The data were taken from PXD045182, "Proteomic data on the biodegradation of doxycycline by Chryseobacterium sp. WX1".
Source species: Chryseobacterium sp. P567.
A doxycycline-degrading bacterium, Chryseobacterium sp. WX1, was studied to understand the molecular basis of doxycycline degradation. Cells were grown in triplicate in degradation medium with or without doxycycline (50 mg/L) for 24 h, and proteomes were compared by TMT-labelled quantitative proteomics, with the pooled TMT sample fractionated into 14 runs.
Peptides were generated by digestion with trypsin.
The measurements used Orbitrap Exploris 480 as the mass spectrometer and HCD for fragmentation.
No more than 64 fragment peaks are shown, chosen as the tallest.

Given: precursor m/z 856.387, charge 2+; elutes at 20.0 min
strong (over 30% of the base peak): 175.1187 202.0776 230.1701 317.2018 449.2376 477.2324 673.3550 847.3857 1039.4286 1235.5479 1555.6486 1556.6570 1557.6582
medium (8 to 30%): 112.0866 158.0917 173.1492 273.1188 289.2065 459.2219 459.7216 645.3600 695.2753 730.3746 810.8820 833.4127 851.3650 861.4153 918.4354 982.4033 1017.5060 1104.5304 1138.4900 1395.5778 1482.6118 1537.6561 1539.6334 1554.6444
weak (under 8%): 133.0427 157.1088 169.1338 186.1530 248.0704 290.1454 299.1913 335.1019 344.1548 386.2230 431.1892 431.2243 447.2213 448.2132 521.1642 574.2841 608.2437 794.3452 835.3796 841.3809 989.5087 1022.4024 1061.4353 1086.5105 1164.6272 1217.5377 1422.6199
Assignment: [TMT6plex]-SC[Carbamidomethyl]PVGMGVSC[Carbamidomethyl]SADR
P(correct): 90%
Other possibilities: none close
PTMs: a TMT 6/10/11-plex tag on the N-terminus, carbamidomethylation on C2 and carbamidomethylation on C10; Elemental formula: C64[13C]4H115N20[15N]O24S3; Theoretical neutral mass: 1710.7691 Da; Matched intensity: 70%; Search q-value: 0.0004; Peptide ends: one end was not made by the enzyme; Stretches of unproven order: S11-A12
Peak assignments:
175.1187  y1 +R
290.1454  y2 +D
448.2132  y4 +SA
608.2437  y5 +C[Carbamidomethyl]
695.2753  y6 +S
794.3452  y7 +V
851.3650  y8 +G
982.4033  y9 +M
1039.4286  y10 +G
1138.4900  y11 +V
1235.5479  y12 +P
1395.5778  y13 +C[Carbamidomethyl]
317.2018  b1 +[TMT6plex]-S
477.2324  b2 +C[Carbamidomethyl]
574.2841  b3 +P
673.3550  b4 +V
730.3746  b5 +G
861.4153  b6 +M
918.4354  b7 +G
1017.5060  b8 +V
1104.5304  b9 +S
1537.6561  b13
157.1088  y1-H2O
158.0917  y1-NH3
273.1188  y2-NH3
344.1548  y3-NH3
431.1892  y4-NH3
1022.4024  y10-NH3
1217.5377  y12-H2O
459.2219  b2-H2O
289.2065  a1
449.2376  a2
645.3600  a4
989.5087  a8
847.3857  p-H2O++
248.0704  internal SC[Carbamidomethyl]
335.1019  internal SC[Carbamidomethyl]S
112.0866  imm. R-NH3
133.0427  imm. C(cam)
230.1701  intact tag